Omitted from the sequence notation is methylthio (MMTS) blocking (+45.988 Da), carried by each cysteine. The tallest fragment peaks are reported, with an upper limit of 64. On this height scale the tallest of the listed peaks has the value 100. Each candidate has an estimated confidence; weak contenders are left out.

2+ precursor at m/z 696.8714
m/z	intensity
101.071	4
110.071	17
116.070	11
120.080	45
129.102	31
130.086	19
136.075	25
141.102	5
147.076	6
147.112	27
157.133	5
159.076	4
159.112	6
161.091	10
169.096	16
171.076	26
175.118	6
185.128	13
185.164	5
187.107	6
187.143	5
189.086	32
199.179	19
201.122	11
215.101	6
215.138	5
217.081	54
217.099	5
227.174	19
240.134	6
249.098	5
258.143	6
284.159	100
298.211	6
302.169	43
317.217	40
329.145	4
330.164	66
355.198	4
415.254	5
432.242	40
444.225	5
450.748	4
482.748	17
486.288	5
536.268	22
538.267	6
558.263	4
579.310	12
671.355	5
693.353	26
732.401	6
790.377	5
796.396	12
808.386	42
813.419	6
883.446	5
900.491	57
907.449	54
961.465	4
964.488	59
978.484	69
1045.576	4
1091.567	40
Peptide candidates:
1) STILAVDNFN(+0.98)GIK (prob. 99%)
Modified residues: deamidation on N10
Molecular formula: C62H101N15O21
Theoretical neutral mass: 1391.7296 Da
Share of listed intensity explained: 61%
Annotated peaks: 147.112 y1+, 317.217 y3+, 432.242 y4+, 579.310 y5+, 693.353 y6+, 808.386 y7+, 907.449 y8+, 978.484 y9+, 1091.567 y10+, 189.086 b2+, 302.169 b3+, 415.254 b4+, 486.288 b5+, 129.102 y1-H2O+, 130.086 y1-NH3+, 961.465 y9-NH3+, 171.076 b2-H2O+, 284.159 b3-H2O+, 161.091 a2+, 157.133 int. LA-CO, 185.128 int. LA, 187.107 int. VD-CO, 187.143 int. TI-CO, 199.179 int. IL-CO, 215.101 int. VD, 215.138 int. TI, 227.174 int. IL, 298.211 int. ILA, 329.145 int. VDN, 120.080 F immonium

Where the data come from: The origin of the sample is Homo sapiens. Experimental condition: strain: HEK293T; material: cells (anti-FLAG immunoprecipitate); treatment: empty vector control; time: 48 h after transfection; extract: glycine eluate, trypsin digest. The digest was prepared with trypsin. Recorded with HCD fragmentation (instrument: Q Exactive).